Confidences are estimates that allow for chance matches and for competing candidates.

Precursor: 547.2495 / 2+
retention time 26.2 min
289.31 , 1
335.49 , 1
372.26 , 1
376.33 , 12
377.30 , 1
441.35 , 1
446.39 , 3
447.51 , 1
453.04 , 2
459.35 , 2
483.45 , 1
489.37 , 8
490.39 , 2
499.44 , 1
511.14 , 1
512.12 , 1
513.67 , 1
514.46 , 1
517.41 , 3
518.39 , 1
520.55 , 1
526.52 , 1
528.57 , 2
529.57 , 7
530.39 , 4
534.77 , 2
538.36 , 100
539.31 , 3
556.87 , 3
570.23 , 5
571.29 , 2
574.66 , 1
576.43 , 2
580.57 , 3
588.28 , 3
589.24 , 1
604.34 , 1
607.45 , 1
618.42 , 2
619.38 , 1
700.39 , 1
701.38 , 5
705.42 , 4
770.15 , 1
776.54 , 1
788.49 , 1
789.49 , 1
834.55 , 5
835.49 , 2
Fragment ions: {"538.36": "prec-H2O++", "376.33": "y3+", "489.37": "y4+", "701.38": "b6-NH3+", "834.55": "y7+", "705.42": "y6+", "588.28": "b5-NH3+", "835.49": "y7+ isotope", "490.39": "y4+ isotope", "377.30": "y3+ isotope", "589.24": "b5-NH3+ isotope"}
Peptide matches:
#1 QMESEISNR [99%]
Modified residues: none
Calculated monoisotopic mass: 1092.4870 Da
Share of listed intensity explained: 67%
Bonds covered: 4 of 8
Order not fixed by the main ion series: Q1-M2, S4-E5, S7-R9

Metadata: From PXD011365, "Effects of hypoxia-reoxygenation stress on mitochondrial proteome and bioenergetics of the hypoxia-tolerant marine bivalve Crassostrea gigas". The biological material was derived from Magallana gigas. Experimental condition: material: gill mitochondria; extract: phosphoprotein-enriched mitochondrial proteins. enzyme=trypsin. Frag. method: CID. Fragment masses are of low resolution, good to about 0.5 m/z.